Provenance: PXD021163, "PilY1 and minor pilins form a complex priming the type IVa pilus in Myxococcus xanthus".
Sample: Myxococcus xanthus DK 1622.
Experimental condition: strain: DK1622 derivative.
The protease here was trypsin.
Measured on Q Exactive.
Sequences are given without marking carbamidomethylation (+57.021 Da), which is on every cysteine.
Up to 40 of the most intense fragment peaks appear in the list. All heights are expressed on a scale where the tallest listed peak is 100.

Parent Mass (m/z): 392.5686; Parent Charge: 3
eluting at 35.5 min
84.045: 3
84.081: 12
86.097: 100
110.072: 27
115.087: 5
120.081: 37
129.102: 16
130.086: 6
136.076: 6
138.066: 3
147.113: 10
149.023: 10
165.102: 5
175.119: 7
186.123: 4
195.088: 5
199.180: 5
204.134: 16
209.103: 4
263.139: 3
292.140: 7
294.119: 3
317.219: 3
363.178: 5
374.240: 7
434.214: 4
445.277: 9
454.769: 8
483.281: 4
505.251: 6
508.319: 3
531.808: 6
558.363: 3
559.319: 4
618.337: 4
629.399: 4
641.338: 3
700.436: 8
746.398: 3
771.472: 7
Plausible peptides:
1. IPGHAAALAGLGK | near certain, 99%
Formula: C53H90N16O14; Calculated monoisotopic mass: 1174.6822 Da; Precursor error: +1.5 ppm; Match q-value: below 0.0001; Protein match: Tetratricopeptide repeat protein (MXAN_3438, Q1D6T8); Taxon: Myxococcus xanthus; Neutral mass: 1174.684 Da; Stretches of unproven order: none
Peak annotations: imm L/I 86.10; imm H 110.07; y2+ 204.13; y1-H2O+ 129.10; imm K-NH3 84.08; y1+ 147.11; y5+ 445.28; y8+ 700.44; y10++ 454.77; y4+ 374.24; y9+ 771.47; internal PGH 292.14; y12++ 531.81; y1-NH3+ 130.09; internal PGHAAA 505.25; internal PGHA 363.18; internal GH 195.09; y2-H2O+ 186.12; internal HA 209.10; y7+ 629.40; internal PGHAA 434.21; y11++ 483.28; b7+ 618.34; y3+ 317.22; y6+ 558.36